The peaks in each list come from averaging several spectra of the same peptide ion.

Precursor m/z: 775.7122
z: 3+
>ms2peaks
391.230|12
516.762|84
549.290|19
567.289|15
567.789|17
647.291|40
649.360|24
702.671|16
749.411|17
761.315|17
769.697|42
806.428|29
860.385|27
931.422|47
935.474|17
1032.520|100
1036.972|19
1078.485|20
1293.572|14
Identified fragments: y3 +PFK 391.230, y5 +SA 549.290, y7 +TV 749.411, y8 +G 806.428, y9 +E 935.474, y10 +P 1032.520, y10 2+ 516.762, y11 2+ +T 567.289, b7 761.315, b8 +V 860.385, b9 +A 931.422, b10 +F 1078.485, b12 +NT 1293.572, p-H2O 3+ 769.697, y11 2+ iso1 567.789
Potential peptides: {"MAGPFQEVAFNTPEGTVSAPFK": 0.99}
PTMs: none; Calculated mass: 2324.1147 Da; Intensity explained: 83%; Stretches of unproven order: M1-E7, T16-V17, S18-A19, P20-K22

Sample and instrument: The specimen is from Zea mays. Fragmentation type: CID.